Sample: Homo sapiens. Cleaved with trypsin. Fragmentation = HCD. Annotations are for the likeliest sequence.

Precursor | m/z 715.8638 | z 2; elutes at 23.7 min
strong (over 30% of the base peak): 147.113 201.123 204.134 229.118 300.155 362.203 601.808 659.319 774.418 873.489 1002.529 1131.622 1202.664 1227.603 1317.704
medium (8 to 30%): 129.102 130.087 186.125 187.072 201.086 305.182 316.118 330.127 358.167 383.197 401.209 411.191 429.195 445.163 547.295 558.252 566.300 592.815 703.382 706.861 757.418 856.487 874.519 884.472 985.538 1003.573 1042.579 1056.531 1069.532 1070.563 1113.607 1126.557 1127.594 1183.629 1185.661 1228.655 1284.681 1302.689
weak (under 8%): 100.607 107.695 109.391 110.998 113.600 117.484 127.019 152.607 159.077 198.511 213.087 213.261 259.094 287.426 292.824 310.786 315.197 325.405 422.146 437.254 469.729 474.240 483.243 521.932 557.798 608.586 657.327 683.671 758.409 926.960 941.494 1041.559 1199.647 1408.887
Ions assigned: {"147.113": "y1 +K", "204.134": "y2 +G", "305.182": "y3 +T", "362.203": "y4 +G", "703.382": "y7 +RGQ", "774.418": "y8 +A", "873.489": "y9 +V", "437.254": "y9^2", "1002.529": "y10 +E", "601.808": "y12^2 +AE", "659.319": "y13^2 +D", "229.118": "b2 +LD", "300.155": "b3 +A", "429.195": "b4 +E", "1069.532": "b10", "1126.557": "b11 +G", "1227.603": "b12 +T", "129.102": "y1-H2O", "130.087": "y1-NH3", "186.125": "y2-H2O", "411.191": "b4-H2O", "201.123": "a2", "706.861": "parent-H2O^2", "159.077": "int GT", "187.072": "int DA", "201.086": "int AE", "259.094": "int EE", "330.127": "int AEE"}
Likeliest peptide: LDAEEVARGQGTGK (99%)
PTMs: none | Elemental formula: C58H99N19O23 | Explained intensity: 61% | Organism: Homo sapiens | Residues the ladder does not order: R8-Q10